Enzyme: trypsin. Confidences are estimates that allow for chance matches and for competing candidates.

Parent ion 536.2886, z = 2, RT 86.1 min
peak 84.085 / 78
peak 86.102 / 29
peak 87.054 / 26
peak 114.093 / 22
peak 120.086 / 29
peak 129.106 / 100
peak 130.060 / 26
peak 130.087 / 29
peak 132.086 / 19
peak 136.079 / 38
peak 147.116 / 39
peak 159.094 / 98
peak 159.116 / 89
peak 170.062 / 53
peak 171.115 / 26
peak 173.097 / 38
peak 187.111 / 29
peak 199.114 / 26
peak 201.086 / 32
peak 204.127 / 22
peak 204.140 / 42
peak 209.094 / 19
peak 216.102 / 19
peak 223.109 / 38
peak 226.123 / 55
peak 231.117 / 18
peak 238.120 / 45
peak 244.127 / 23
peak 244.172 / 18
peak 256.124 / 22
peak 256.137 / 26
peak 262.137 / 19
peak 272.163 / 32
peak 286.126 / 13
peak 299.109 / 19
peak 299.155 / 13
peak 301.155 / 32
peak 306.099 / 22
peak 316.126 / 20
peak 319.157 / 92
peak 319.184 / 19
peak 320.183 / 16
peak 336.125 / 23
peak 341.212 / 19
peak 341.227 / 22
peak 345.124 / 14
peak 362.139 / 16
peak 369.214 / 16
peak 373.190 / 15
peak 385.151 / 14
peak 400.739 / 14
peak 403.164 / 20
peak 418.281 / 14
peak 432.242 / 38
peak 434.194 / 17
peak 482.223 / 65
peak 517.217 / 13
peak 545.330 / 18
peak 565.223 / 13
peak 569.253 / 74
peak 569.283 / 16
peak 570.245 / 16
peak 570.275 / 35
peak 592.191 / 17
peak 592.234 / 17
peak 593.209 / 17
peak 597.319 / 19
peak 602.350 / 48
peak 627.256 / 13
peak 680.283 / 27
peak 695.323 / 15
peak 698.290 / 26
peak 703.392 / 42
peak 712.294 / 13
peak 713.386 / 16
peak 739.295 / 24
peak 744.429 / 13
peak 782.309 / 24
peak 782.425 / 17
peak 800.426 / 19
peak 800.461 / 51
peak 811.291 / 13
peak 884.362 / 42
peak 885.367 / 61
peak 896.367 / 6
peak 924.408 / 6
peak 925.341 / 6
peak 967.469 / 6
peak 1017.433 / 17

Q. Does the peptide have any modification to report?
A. The answer is no.

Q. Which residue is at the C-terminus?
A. K, that is, lysine.

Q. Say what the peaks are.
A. 319.157 -> y_3 | 432.242 -> y_4 | 545.330 -> y_5 | 602.350 -> y_6 | 703.392 -> y_7 | 800.461 -> y_8 | 201.086 -> b_2 | 130.087 -> y_1-NH3 | 187.111 -> y_2-NH3 | 301.155 -> y_3-H2O | 244.127 -> a_3

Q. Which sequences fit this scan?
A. EAAPTGLLDGK
How sure: 0.95

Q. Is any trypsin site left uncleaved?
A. No.